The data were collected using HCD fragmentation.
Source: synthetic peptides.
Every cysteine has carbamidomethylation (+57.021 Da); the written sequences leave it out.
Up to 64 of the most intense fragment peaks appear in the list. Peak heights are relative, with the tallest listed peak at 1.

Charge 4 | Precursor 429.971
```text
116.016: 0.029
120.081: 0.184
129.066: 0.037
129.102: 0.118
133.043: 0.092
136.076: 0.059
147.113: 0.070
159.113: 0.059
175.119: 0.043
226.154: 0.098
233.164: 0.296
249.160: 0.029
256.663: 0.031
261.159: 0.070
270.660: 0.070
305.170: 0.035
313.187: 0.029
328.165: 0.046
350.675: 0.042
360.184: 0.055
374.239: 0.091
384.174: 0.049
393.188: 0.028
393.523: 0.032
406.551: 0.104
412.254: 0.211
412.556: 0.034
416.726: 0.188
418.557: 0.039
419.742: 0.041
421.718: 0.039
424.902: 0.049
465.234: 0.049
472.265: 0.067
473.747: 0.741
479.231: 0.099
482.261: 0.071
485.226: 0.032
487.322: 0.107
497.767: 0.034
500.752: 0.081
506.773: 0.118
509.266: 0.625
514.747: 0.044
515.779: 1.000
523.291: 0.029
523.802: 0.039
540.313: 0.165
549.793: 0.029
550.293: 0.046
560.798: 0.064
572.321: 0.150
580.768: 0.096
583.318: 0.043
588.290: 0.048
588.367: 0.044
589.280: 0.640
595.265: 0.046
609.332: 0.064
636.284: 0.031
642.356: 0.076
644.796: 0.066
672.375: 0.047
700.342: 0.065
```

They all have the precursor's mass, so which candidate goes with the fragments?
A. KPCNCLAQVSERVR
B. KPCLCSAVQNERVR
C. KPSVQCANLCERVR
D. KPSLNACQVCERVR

C, peptide KPSVQCANLCERVR.

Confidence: near certain, 99%
Matched peaks:
ion	m/z
C(cam) immonium	133.043
y1+	175.119
b2+	226.154
b5++	270.660
b3+	313.187
b6++	350.675
y5++	360.184
y9+++	393.188
y9+++ M+1	393.523
b4+	412.254
y6++	416.726
y7-NH3++	465.234
y7++	473.747
y8-NH3++	500.752
y8++	509.266
b5-NH3+	523.291
b5+	540.313
y9-NH3++	580.768
y9++	589.280
y10-NH3++	644.796
b6+	700.342